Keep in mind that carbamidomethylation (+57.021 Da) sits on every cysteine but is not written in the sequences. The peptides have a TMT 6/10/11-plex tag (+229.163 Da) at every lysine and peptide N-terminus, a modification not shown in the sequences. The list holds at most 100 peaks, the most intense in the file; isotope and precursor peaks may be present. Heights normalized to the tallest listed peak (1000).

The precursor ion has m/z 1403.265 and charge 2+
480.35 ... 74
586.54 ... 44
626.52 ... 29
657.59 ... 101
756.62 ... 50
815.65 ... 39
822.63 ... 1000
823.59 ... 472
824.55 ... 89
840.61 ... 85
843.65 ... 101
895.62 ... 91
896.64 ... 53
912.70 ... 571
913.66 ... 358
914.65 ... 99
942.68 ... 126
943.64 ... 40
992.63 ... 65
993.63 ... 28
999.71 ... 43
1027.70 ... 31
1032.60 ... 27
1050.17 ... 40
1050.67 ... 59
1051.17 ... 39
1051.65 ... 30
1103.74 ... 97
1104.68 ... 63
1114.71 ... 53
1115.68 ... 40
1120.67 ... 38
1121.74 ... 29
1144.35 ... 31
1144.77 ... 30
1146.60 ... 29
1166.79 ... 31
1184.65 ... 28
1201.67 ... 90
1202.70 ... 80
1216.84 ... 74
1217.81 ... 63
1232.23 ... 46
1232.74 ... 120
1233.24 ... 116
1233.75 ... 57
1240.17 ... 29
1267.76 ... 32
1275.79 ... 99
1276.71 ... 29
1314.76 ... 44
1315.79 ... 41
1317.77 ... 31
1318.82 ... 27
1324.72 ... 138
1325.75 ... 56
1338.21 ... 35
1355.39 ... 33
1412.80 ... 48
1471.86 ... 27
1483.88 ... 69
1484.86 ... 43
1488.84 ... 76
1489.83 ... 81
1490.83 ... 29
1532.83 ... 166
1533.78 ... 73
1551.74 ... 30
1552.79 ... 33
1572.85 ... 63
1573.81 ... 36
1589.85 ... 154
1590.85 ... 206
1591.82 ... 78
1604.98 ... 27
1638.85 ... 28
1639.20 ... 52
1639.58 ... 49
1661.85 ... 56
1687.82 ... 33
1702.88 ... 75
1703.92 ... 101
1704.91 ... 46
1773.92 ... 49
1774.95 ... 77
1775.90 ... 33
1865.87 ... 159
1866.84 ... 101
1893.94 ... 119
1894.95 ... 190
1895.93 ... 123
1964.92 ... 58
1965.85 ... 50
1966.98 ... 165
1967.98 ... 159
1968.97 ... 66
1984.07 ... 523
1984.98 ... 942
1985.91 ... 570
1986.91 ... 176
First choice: IPADVD[-18.0106]PLAITSSLSSDGVLTVNGPR [uncertain]; alternatively IPAD[-18.0106]VDPLAITSSLSSDGVLTVNGPR [outside chance]
Localization is not certain.
Protein: Alpha-crystallin B chain (CRYAB, P02510)
Organism: Bos taurus
Observed mass: 2804.515 Da
Explained peaks under the best match:
m/z 756.62: y7
m/z 912.70: y9
m/z 1027.70: y10
m/z 1114.71: y11
m/z 1201.67: y12
m/z 1314.76: y13
m/z 1488.84: y15
m/z 1589.85: y16
m/z 1702.88: y17
m/z 1773.92: y18
m/z 1984.07: y20
m/z 992.63: y20^2+
m/z 1232.23: y25^2+
m/z 822.63: b6
m/z 1032.60: b8
m/z 1103.74: b9
m/z 1216.84: b10
m/z 1317.77: b11
m/z 1604.98: b14
m/z 1893.94: b17
m/z 895.62: y9-NH3
m/z 1184.65: y12-NH3
m/z 1471.86: y15-NH3
m/z 1572.85: y16-NH3
m/z 1966.98: y20-NH3
m/z 823.59: b6 iso1
m/z 896.64: y9-NH3 iso1
m/z 913.66: y9 iso1
m/z 1104.68: b9 iso1
m/z 1115.68: y11 iso1
m/z 1202.70: y12 iso1
m/z 1217.81: b10 iso1
m/z 1315.79: y13 iso1
m/z 1318.82: b11 iso1
m/z 1489.83: y15 iso1
m/z 1573.81: y16-NH3 iso1
m/z 1967.98: y20-NH3 iso1

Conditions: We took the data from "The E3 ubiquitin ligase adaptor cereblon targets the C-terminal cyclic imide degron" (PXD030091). The study's record names Homo sapiens and Bos taurus. Protease used: trypsin. The peptide ions were fragmented by CID; the mass spectrometer was Orbitrap Fusion Lumos. Low-resolution MS/MS; allow 0.5 m/z on fragment masses.